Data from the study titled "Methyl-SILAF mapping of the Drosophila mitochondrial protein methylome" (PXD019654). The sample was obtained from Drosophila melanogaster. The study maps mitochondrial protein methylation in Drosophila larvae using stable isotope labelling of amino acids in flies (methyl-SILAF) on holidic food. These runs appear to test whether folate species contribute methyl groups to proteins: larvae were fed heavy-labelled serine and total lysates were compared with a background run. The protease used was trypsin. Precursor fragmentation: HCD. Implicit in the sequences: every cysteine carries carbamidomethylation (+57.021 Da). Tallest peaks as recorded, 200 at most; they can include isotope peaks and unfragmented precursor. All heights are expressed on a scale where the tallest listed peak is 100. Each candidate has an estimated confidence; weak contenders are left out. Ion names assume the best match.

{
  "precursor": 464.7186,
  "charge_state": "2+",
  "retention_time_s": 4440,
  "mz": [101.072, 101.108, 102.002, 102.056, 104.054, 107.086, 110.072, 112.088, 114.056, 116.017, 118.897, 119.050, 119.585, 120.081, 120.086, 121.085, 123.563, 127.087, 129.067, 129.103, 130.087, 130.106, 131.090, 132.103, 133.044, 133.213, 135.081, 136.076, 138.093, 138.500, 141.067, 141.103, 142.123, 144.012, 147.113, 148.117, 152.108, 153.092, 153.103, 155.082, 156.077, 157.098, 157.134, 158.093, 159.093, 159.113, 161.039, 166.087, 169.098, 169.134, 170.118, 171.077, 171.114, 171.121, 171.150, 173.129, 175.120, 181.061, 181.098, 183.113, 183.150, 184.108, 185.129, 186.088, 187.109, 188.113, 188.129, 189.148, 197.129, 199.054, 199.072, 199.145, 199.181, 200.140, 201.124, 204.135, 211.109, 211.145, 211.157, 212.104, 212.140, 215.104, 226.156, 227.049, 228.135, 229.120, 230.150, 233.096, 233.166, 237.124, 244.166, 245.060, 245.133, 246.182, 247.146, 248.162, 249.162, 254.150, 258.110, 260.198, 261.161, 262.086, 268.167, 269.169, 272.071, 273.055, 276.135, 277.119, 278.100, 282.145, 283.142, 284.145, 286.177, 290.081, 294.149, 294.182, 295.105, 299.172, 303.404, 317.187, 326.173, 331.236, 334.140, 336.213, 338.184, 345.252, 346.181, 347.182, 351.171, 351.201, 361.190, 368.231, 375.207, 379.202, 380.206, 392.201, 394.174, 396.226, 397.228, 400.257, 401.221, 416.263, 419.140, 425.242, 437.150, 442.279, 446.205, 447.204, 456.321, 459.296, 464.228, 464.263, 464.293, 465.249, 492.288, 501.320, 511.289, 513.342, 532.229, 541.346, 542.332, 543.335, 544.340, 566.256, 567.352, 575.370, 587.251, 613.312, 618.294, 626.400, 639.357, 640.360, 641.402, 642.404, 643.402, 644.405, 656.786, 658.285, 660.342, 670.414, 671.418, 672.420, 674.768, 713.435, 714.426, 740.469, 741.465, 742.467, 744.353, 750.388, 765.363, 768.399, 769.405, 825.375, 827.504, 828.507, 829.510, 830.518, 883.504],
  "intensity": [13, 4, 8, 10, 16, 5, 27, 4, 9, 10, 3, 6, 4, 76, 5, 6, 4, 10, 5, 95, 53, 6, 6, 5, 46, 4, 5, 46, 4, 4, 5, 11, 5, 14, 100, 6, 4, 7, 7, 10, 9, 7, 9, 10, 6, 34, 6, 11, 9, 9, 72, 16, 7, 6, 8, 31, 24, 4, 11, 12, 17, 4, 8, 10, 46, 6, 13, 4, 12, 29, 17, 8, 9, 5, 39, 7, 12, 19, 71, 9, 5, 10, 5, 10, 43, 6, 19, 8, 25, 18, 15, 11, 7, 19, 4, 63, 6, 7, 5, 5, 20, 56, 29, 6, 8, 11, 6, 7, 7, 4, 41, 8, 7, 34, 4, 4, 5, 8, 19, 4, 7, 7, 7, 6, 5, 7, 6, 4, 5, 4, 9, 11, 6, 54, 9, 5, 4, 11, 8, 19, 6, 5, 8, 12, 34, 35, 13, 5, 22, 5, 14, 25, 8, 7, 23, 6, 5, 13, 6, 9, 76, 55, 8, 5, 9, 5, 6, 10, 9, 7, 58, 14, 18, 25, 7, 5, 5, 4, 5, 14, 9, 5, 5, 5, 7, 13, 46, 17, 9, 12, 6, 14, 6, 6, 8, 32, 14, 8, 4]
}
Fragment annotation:
ion	m/z
y_1	147.113
y_2	248.162
y_3	379.202
y_4	492.288
y_5	639.357
y_6	768.399
b_2	290.081
b_3	437.150
y_1-H2O	129.103
y_1-NH3	130.087
y_2-H2O	230.150
y_3-H2O	361.190
y_6-H2O	750.388
b_2-H2O	272.071
b_3-H2O	419.140
b_4-H2O	532.229
a_1	133.044
a_2	262.086
internal IMT	346.181
internal FIM	392.201
immonium K	101.108
immonium E	102.056
immonium M	104.054
immonium F	120.081
immonium F iso1	121.085
y_1-H2O iso1	130.106
y_1-NH3 iso1	131.090
y_1 iso1	148.117
y_3 iso1	380.206
y_5 iso1	640.360
y_6 iso1	769.405
Interpretation: CEFIMTK
Conf.: very high
Precursor error: +3.5 ppm; Matched intensity: 30%; Backbone bonds with an ion: 6 of 6; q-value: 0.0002; Protein: BcDNA.GH08312 (Sap-r, Q9Y125); Precursor neutral mass: 927.423 Da